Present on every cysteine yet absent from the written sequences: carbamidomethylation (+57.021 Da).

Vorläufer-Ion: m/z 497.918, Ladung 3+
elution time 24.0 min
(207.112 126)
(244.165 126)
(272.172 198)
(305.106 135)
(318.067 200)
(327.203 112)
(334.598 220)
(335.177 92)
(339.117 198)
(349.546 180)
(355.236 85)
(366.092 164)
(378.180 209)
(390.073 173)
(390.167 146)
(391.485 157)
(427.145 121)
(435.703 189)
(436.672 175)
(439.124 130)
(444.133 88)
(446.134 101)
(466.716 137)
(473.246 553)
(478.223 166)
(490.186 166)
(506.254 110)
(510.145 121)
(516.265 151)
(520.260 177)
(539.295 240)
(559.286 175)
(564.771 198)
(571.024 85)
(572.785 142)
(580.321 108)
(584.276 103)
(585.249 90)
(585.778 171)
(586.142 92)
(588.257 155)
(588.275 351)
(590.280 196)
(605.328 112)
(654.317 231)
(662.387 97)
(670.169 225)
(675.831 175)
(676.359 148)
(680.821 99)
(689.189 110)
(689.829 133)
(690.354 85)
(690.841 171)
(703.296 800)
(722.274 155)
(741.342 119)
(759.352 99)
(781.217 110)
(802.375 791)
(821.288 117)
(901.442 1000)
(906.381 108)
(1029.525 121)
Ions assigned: {"272.17": "y2 +PR", "473.25": "y4 +SN", "588.28": "y5 +D", "703.30": "y6 +D", "802.38": "y7 +V", "901.44": "y8 +V", "1029.53": "y9 +K", "572.79": "y10 2+ +D", "654.32": "y11 2+ +Y", "689.83": "y12 2+ +A", "680.82": "y12-H2O 2+"}
Leading candidate: LAYDKVVDDSNPR, almost certain, 99%
Formula: C64H102N18O23
Monoisotopic mass: 1490.7365 Da
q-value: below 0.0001
Protein: TonB-dependent receptor (CCNA_00338, A0A0H3C5N1)
Protein positions: 247-259
Species: Caulobacter vibrioides
Precursor neutral mass: 1490.732 Da
Order not shown by the fragments: S10-N11, P12-R13

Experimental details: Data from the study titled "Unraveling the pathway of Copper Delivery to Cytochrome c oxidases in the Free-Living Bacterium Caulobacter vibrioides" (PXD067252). Sample: Caulobacter vibrioides NA1000. Protease: trypsin. Run on timsTOF Pro.